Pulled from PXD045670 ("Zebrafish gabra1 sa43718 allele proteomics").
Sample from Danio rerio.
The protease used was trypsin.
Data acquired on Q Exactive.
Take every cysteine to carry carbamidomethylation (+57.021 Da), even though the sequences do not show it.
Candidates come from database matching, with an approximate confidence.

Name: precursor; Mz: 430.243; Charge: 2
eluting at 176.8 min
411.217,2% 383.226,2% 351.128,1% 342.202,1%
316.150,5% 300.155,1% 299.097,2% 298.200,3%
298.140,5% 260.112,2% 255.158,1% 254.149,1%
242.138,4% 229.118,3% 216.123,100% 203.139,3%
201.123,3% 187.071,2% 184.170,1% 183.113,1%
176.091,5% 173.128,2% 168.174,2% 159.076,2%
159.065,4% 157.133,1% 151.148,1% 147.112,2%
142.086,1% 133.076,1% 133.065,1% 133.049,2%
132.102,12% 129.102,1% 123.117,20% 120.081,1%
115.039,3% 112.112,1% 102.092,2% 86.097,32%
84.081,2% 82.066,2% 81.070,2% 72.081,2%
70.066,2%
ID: IDSLLDAL
Posterior probability: 95%
Monoisotopic mass: 858.4698 Da | Intensity explained: 27% | Backbone bonds with an ion: 4 of 7 | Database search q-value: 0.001 | Protein's organism: Danio rerio | Precursor neutral mass: 858.471 Da | Order not shown by the fragments: I1-D2, L4-D6
Identified fragments:
* 86.10 = imm L/I
* 132.10 = y_1
* 201.12 = a_2
* 203.14 = y_2
* 229.12 = b_2
* 298.14 = b_3-H2O
* 300.16 = y_3-H2O
* 316.15 = b_3
* 342.20 = int LLD
* 411.22 = b_4-H2O